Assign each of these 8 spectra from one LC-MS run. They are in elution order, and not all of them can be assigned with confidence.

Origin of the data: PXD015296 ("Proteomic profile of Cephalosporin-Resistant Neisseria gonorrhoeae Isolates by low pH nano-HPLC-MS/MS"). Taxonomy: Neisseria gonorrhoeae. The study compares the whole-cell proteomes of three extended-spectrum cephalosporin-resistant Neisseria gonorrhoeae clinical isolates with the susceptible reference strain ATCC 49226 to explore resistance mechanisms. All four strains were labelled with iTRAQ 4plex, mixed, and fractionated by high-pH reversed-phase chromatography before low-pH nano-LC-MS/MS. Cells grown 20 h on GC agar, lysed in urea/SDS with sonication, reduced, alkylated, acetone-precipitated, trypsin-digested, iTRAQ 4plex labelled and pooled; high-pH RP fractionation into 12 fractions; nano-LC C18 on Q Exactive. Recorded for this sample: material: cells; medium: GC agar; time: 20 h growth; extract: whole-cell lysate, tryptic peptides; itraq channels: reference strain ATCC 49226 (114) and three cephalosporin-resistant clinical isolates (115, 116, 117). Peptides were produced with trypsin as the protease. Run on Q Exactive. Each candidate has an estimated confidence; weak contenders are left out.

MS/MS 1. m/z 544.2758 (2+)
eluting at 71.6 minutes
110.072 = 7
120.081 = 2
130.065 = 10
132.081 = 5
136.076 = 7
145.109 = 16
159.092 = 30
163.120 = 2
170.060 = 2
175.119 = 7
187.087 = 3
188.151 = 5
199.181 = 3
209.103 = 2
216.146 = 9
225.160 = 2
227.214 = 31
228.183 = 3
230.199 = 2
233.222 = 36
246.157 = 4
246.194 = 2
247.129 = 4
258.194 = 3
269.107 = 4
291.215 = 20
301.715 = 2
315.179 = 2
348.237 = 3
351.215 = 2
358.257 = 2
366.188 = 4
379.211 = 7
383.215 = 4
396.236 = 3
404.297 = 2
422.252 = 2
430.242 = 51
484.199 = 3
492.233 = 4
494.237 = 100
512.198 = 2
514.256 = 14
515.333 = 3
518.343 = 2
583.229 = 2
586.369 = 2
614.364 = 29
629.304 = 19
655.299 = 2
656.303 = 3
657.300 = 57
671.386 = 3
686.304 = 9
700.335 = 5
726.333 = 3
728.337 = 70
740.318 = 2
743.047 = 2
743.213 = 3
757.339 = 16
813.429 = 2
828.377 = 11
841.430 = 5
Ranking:
1. [iTRAQ4plex]-AYDYALID [95%]
Fragment matches:
110.072 = 7 ?
120.081 = 2 ?
130.065 = 10 ?
132.081 = 5 ?
136.076 = 7 imm. Y
145.109 = 16 cleaved tag
159.092 = 30 ?
163.120 = 2 ?
170.060 = 2 ?
175.119 = 7 ?
187.087 = 3 ?
188.151 = 5 a1
199.181 = 3 ?
209.103 = 2 ?
216.146 = 9 b1
225.160 = 2 ?
227.214 = 31 ?
228.183 = 3 ?
230.199 = 2 ?
233.222 = 36 ?
246.157 = 4 ?
246.194 = 2 ?
247.129 = 4 y2
258.194 = 3 ?
269.107 = 4 ?
291.215 = 20 ?
301.715 = 2 ?
315.179 = 2 ?
348.237 = 3 ?
351.215 = 2 a2
358.257 = 2 ?
366.188 = 4 ?
379.211 = 7 b2
383.215 = 4 ?
396.236 = 3 ?
404.297 = 2 ?
422.252 = 2 ?
430.242 = 51 ?
484.199 = 3 ?
492.233 = 4 ?
494.237 = 100 b3
512.198 = 2 ?
514.256 = 14 ?
515.333 = 3 ?
518.343 = 2 ?
583.229 = 2 ?
586.369 = 2 ?
614.364 = 29 ?
629.304 = 19 a4
655.299 = 2 ?
656.303 = 3 ?
657.300 = 57 b4
671.386 = 3 ?
686.304 = 9 ?
700.335 = 5 ?
726.333 = 3 ?
728.337 = 70 b5
740.318 = 2 ?
743.047 = 2 ?
743.213 = 3 ?
757.339 = 16 ?
813.429 = 2 a6
828.377 = 11 ?
841.430 = 5 b6

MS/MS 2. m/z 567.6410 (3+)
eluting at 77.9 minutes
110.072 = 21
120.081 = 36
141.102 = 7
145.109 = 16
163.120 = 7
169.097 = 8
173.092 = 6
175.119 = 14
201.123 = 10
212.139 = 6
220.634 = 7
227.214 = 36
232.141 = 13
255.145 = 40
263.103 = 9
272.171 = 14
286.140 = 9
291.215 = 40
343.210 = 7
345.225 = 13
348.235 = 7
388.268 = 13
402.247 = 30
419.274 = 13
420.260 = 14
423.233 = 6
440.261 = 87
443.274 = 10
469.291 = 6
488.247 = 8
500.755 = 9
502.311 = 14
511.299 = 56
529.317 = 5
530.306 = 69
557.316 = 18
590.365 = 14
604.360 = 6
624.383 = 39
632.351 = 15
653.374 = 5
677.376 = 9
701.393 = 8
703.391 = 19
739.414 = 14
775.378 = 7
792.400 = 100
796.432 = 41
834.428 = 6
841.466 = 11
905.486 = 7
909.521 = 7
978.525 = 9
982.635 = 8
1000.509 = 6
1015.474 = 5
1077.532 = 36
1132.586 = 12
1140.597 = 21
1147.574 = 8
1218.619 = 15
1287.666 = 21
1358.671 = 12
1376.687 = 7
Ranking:
1. [iTRAQ4plex]-SLGQFN[Deamidated]LGDIAPAPR [99%]
Fragment matches:
110.072 = 21 ?
120.081 = 36 imm. F
141.102 = 7 int. AP-CO
145.109 = 16 cleaved tag
163.120 = 7 ?
169.097 = 8 int. AP
173.092 = 6 ?
175.119 = 14 y1
201.123 = 10 ?
212.139 = 6 ?
220.634 = 7 y4²⁺
227.214 = 36 ?
232.141 = 13 b1
255.145 = 40 y2-NH3
263.103 = 9 int. FN[Deamidated]
272.171 = 14 y2
286.140 = 9 int. N[Deamidated]LG
291.215 = 40 ?
343.210 = 7 y3
345.225 = 13 b2
348.235 = 7 ?
388.268 = 13 ?
402.247 = 30 b3
419.274 = 13 ?
420.260 = 14 ?
423.233 = 6 y4-NH3
440.261 = 87 y4
443.274 = 10 ?
469.291 = 6 ?
488.247 = 8 ?
500.755 = 9 ?
502.311 = 14 a4
511.299 = 56 y5
529.317 = 5 ?
530.306 = 69 b4
557.316 = 18 ?
590.365 = 14 ?
604.360 = 6 ?
624.383 = 39 y6
632.351 = 15 ?
653.374 = 5 ?
677.376 = 9 b5
701.393 = 8 ?
703.391 = 19 ?
739.414 = 14 y7
775.378 = 7 b6-NH3
792.400 = 100 b6
796.432 = 41 y8
834.428 = 6 ?
841.466 = 11 ?
905.486 = 7 b7
909.521 = 7 y9
978.525 = 9 ?
982.635 = 8 ?
1000.509 = 6 ?
1015.474 = 5 ?
1077.532 = 36 b9
1132.586 = 12 ?
1140.597 = 21 ?
1147.574 = 8 ?
1218.619 = 15 ?
1287.666 = 21 ?
1358.671 = 12 ?
1376.687 = 7 ?

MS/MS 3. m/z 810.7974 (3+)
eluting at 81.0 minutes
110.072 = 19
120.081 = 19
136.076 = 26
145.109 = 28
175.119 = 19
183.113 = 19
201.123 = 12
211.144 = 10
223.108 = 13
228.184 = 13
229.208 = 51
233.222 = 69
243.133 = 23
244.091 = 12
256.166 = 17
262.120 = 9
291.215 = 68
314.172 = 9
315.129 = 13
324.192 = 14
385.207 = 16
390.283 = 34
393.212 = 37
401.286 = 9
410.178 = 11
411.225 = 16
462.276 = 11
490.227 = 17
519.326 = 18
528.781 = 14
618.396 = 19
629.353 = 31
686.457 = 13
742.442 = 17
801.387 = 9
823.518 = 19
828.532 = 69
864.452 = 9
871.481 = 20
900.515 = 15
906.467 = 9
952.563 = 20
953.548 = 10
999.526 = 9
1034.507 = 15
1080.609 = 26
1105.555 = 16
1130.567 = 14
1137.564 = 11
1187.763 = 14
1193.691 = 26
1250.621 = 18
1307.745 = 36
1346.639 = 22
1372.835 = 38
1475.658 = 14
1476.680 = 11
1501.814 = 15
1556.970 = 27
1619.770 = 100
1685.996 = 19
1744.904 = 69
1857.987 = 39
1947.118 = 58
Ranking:
1. AAIEVFNEAIANSK[iTRAQ4plex]PIVEVK[iTRAQ4plex] [99%]
Fragment matches:
110.072 = 19 ?
120.081 = 19 imm. F
136.076 = 26 ?
145.109 = 28 cleaved tag
175.119 = 19 ?
183.113 = 19 ?
201.123 = 12 ?
211.144 = 10 ?
223.108 = 13 ?
228.184 = 13 ?
229.208 = 51 ?
233.222 = 69 ?
243.133 = 23 ?
244.091 = 12 ?
256.166 = 17 b3
262.120 = 9 ?
291.215 = 68 y1
314.172 = 9 int. AIE
315.129 = 13 int. NEA
324.192 = 14 ?
385.207 = 16 b4
390.283 = 34 y2
393.212 = 37 ?
401.286 = 9 ?
410.178 = 11 ?
411.225 = 16 ?
462.276 = 11 ?
490.227 = 17 int. EVFN
519.326 = 18 y3
528.781 = 14 ?
618.396 = 19 y4
629.353 = 31 ?
686.457 = 13 ?
742.442 = 17 ?
801.387 = 9 ?
823.518 = 19 ?
828.532 = 69 y6
864.452 = 9 ?
871.481 = 20 ?
900.515 = 15 y14²⁺
906.467 = 9 ?
952.563 = 20 ?
953.548 = 10 ?
999.526 = 9 ?
1034.507 = 15 ?
1080.609 = 26 ?
1105.555 = 16 ?
1130.567 = 14 ?
1137.564 = 11 ?
1187.763 = 14 y8
1193.691 = 26 ?
1250.621 = 18 ?
1307.745 = 36 ?
1346.639 = 22 ?
1372.835 = 38 y10
1475.658 = 14 ?
1476.680 = 11 ?
1501.814 = 15 ?
1556.970 = 27 y12
1619.770 = 100 ?
1685.996 = 19 y13
1744.904 = 69 ?
1857.987 = 39 ?
1947.118 = 58 y15

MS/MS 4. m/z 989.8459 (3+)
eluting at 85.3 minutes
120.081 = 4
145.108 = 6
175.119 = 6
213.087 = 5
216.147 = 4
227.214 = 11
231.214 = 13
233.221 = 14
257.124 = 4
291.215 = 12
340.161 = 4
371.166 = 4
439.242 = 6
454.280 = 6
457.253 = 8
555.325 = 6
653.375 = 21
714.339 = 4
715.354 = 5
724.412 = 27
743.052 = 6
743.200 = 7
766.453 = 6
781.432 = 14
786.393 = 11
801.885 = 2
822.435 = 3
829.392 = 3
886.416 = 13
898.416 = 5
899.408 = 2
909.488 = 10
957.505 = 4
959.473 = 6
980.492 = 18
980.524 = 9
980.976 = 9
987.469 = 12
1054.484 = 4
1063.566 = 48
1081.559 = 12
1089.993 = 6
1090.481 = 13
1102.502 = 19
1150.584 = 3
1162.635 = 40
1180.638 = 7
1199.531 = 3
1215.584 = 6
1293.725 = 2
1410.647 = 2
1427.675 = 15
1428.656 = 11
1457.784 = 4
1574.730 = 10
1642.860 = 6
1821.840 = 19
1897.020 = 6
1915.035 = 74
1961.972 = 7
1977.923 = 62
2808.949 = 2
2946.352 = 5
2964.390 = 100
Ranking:
1. [iTRAQ4plex]-APGSPVAGQATVLVFPDLN[Deamidated]TGNC[Carbamidomethyl]TYK[iTRAQ4plex] via the M+1 peak [90%]
Fragment matches:
120.081 = 4 imm. F
145.108 = 6 cleaved tag
175.119 = 6 ?
213.087 = 5 int. PD
216.147 = 4 b1
227.214 = 11 ?
231.214 = 13 ?
233.221 = 14 ?
257.124 = 4 int. AGQ
291.215 = 12 y1
340.161 = 4 ?
371.166 = 4 ?
439.242 = 6 b4-H2O
454.280 = 6 y2
457.253 = 8 b4
555.325 = 6 y3
653.375 = 21 b6
714.339 = 4 y11²⁺
715.354 = 5 y4
724.412 = 27 b7
743.052 = 6 ?
743.200 = 7 ?
766.453 = 6 ?
781.432 = 14 b8
786.393 = 11 ?
801.885 = 2 ?
822.435 = 3 ?
829.392 = 3 y5
886.416 = 13 y6
898.416 = 5 ?
899.408 = 2 ?
909.488 = 10 b9
957.505 = 4 ?
959.473 = 6 ?
980.492 = 18 ?
980.524 = 9 b10
980.976 = 9 ?
987.469 = 12 y7
1054.484 = 4 ?
1063.566 = 48 b11-H2O
1081.559 = 12 b11
1089.993 = 6 ?
1090.481 = 13 ?
1102.502 = 19 y8
1150.584 = 3 ?
1162.635 = 40 b12-H2O
1180.638 = 7 b12
1199.531 = 3 ?
1215.584 = 6 y9
1293.725 = 2 b13
1410.647 = 2 y11-NH3
1427.675 = 15 y11
1428.656 = 11 ?
1457.784 = 4 ?
1574.730 = 10 y12
1642.860 = 6 ?
1821.840 = 19 ?
1897.020 = 6 ?
1915.035 = 74 ?
1961.972 = 7 ?
1977.923 = 62 ?
2808.949 = 2 ?
2946.352 = 5 ?
2964.390 = 100 ?

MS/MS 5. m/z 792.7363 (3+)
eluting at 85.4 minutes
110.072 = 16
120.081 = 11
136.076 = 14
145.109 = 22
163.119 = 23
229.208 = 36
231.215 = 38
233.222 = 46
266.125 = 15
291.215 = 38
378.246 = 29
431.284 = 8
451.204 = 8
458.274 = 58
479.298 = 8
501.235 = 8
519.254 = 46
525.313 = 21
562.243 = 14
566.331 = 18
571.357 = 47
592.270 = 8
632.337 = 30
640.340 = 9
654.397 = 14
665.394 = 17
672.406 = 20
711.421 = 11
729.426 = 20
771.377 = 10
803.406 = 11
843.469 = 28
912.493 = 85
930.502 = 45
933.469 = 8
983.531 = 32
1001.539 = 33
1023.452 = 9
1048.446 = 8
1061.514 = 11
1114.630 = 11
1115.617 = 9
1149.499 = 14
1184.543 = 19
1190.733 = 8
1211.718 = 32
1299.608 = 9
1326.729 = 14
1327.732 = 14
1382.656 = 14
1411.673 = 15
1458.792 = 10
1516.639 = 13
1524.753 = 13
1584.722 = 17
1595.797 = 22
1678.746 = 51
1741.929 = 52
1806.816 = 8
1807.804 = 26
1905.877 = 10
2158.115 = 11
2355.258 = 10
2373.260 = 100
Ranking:
1. [iTRAQ4plex]-LAEITGNSAIITSDVGQHQMF [99%]
Fragment matches:
110.072 = 16 imm. H
120.081 = 11 imm. F
136.076 = 14 ?
145.109 = 22 cleaved tag
163.119 = 23 ?
229.208 = 36 ?
231.215 = 38 ?
233.222 = 46 ?
266.125 = 15 ?
291.215 = 38 ?
378.246 = 29 ?
431.284 = 8 ?
451.204 = 8 int. GQHQ
458.274 = 58 b3
479.298 = 8 ?
501.235 = 8 ?
519.254 = 46 ?
525.313 = 21 ?
562.243 = 14 y4
566.331 = 18 ?
571.357 = 47 b4
592.270 = 8 ?
632.337 = 30 ?
640.340 = 9 ?
654.397 = 14 b5-H2O
665.394 = 17 ?
672.406 = 20 b5
711.421 = 11 b6-H2O
729.426 = 20 b6
771.377 = 10 ?
803.406 = 11 ?
843.469 = 28 b7
912.493 = 85 b8-H2O
930.502 = 45 b8
933.469 = 8 ?
983.531 = 32 b9-H2O
1001.539 = 33 b9
1023.452 = 9 ?
1048.446 = 8 y9
1061.514 = 11 ?
1114.630 = 11 b10
1115.617 = 9 ?
1149.499 = 14 y10
1184.543 = 19 ?
1190.733 = 8 ?
1211.718 = 32 ?
1299.608 = 9 ?
1326.729 = 14 ?
1327.732 = 14 ?
1382.656 = 14 ?
1411.673 = 15 ?
1458.792 = 10 ?
1516.639 = 13 ?
1524.753 = 13 ?
1584.722 = 17 ?
1595.797 = 22 ?
1678.746 = 51 ?
1741.929 = 52 ?
1806.816 = 8 ?
1807.804 = 26 ?
1905.877 = 10 ?
2158.115 = 11 ?
2355.258 = 10 ?
2373.260 = 100 ?

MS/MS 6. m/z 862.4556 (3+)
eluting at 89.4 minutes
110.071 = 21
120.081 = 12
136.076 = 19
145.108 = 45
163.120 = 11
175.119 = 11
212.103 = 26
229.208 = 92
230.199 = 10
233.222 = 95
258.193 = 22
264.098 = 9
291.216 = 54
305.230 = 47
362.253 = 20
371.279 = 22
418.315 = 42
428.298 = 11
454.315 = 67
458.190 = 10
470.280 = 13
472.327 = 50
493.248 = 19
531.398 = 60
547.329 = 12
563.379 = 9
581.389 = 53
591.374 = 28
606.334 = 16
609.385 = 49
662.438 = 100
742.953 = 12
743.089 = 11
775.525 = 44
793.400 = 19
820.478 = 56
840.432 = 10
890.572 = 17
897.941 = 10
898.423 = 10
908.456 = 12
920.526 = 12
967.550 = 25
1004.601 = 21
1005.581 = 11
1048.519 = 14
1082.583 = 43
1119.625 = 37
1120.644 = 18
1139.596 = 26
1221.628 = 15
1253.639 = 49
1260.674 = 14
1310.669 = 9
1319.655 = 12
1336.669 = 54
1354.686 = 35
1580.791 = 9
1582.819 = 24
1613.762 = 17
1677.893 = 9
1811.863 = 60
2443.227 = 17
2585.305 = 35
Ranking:
1. [iTRAQ4plex]-YNALTSNPSQIEEILQAGAQK[iTRAQ4plex] + a sodium ion in place of a proton (+21.982 Da) (site open) [30%]
Fragment matches:
110.071 = 21 ?
120.081 = 12 ?
136.076 = 19 imm. Y
145.108 = 45 cleaved tag
163.120 = 11 ?
175.119 = 11 ?
212.103 = 26 ?
229.208 = 92 ?
230.199 = 10 ?
233.222 = 95 ?
258.193 = 22 ?
264.098 = 9 ?
291.216 = 54 y1
305.230 = 47 ?
362.253 = 20 ?
371.279 = 22 ?
418.315 = 42 ?
428.298 = 11 ?
454.315 = 67 ?
458.190 = 10 ?
470.280 = 13 ?
472.327 = 50 ?
493.248 = 19 b3
531.398 = 60 ?
547.329 = 12 y4
563.379 = 9 ?
581.389 = 53 ?
591.374 = 28 ?
606.334 = 16 b4
609.385 = 49 ?
662.438 = 100 ?
742.953 = 12 ?
743.089 = 11 ?
775.525 = 44 ?
793.400 = 19 ?
820.478 = 56 ?
840.432 = 10 ?
890.572 = 17 ?
897.941 = 10 ?
898.423 = 10 ?
908.456 = 12 b7
920.526 = 12 ?
967.550 = 25 ?
1004.601 = 21 ?
1005.581 = 11 ?
1048.519 = 14 ?
1082.583 = 43 y19²⁺
1119.625 = 37 ?
1120.644 = 18 ?
1139.596 = 26 y20²⁺
1221.628 = 15 ?
1253.639 = 49 ?
1260.674 = 14 ?
1310.669 = 9 ?
1319.655 = 12 ?
1336.669 = 54 ?
1354.686 = 35 ?
1580.791 = 9 ?
1582.819 = 24 ?
1613.762 = 17 b13
1677.893 = 9 y14
1811.863 = 60 ?
2443.227 = 17 ?
2585.305 = 35 ?

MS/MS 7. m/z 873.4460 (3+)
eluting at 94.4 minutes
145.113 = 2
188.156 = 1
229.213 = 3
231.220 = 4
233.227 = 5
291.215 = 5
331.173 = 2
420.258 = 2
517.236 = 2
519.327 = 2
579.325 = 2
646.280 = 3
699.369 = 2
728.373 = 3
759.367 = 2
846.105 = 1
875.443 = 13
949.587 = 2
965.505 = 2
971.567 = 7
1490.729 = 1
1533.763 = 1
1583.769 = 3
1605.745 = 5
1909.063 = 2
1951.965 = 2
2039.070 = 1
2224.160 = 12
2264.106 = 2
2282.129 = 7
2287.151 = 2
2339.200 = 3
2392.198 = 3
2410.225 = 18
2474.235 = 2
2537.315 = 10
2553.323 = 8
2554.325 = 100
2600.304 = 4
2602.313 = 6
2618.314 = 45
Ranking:
1. [iTRAQ4plex]-ADGEELLVM[Oxidation]REEDIFGIVEK[iTRAQ4plex] with a sodium ion in place of a proton (+21.982 Da) (unlocalised) [40%]
Fragment matches:
145.113 = 2 ?
188.156 = 1 ?
229.213 = 3 ?
231.220 = 4 ?
233.227 = 5 ?
291.215 = 5 y1
331.173 = 2 b2
420.258 = 2 y2
517.236 = 2 b4
519.327 = 2 y3
579.325 = 2 ?
646.280 = 3 b5
699.369 = 2 ?
728.373 = 3 ?
759.367 = 2 b6
846.105 = 1 ?
875.443 = 13 ?
949.587 = 2 y7
965.505 = 2 ?
971.567 = 7 ?
1490.729 = 1 ?
1533.763 = 1 ?
1583.769 = 3 ?
1605.745 = 5 b13-CH4SO
1909.063 = 2 y15-CH4SO
1951.965 = 2 ?
2039.070 = 1 ?
2224.160 = 12 y18-CH4SO
2264.106 = 2 b19-CH4SO
2282.129 = 7 ?
2287.151 = 2 ?
2339.200 = 3 y19-CH4SO
2392.198 = 3 ?
2410.225 = 18 ?
2474.235 = 2 ?
2537.315 = 10 ?
2553.323 = 8 ?
2554.325 = 100 ?
2600.304 = 4 ?
2602.313 = 6 ?
2618.314 = 45 parent

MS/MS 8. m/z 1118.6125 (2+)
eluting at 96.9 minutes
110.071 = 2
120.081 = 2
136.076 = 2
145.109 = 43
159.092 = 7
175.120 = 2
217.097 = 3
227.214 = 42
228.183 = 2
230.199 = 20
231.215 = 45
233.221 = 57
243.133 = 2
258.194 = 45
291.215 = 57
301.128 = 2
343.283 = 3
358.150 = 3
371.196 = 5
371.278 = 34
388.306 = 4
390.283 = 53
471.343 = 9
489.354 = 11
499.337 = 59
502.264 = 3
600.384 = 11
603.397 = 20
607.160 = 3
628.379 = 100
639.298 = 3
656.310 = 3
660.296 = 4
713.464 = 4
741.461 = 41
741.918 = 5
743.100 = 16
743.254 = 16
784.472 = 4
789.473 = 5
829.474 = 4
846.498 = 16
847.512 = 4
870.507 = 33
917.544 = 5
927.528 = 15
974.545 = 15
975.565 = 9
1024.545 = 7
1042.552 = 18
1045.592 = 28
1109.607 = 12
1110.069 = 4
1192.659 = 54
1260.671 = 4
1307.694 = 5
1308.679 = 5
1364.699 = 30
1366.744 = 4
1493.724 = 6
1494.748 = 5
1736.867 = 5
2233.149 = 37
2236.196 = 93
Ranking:
1. [iTRAQ4plex]-IIQELEGN[Deamidated]FAGAGWNVVK[iTRAQ4plex] via the M+2 peak [90%]
Fragment matches:
110.071 = 2 ?
120.081 = 2 imm. F
136.076 = 2 ?
145.109 = 43 cleaved tag
159.092 = 7 imm. W
175.120 = 2 ?
217.097 = 3 ?
227.214 = 42 ?
228.183 = 2 ?
230.199 = 20 a1
231.215 = 45 ?
233.221 = 57 ?
243.133 = 2 int. EL
258.194 = 45 b1
291.215 = 57 y1
301.128 = 2 int. WN
343.283 = 3 a2
358.150 = 3 int. GWN
371.196 = 5 ?
371.278 = 34 b2
388.306 = 4 ?
390.283 = 53 y2
471.343 = 9 a3
489.354 = 11 y3
499.337 = 59 b3
502.264 = 3 ?
600.384 = 11 a4
603.397 = 20 y4
607.160 = 3 ?
628.379 = 100 b4
639.298 = 3 ?
656.310 = 3 ?
660.296 = 4 ?
713.464 = 4 a5
741.461 = 41 b5
741.918 = 5 ?
743.100 = 16 ?
743.254 = 16 ?
784.472 = 4 ?
789.473 = 5 y5
829.474 = 4 y6-NH3
846.498 = 16 y6
847.512 = 4 ?
870.507 = 33 b6
917.544 = 5 y7
927.528 = 15 b7
974.545 = 15 y8
975.565 = 9 ?
1024.545 = 7 b8-H2O
1042.552 = 18 b8
1045.592 = 28 y9
1109.607 = 12 ?
1110.069 = 4 ?
1192.659 = 54 y10
1260.671 = 4 b10
1307.694 = 5 y11
1308.679 = 5 ?
1364.699 = 30 y12
1366.744 = 4 ?
1493.724 = 6 ?
1494.748 = 5 ?
1736.867 = 5 ?
2233.149 = 37 ?
2236.196 = 93 ?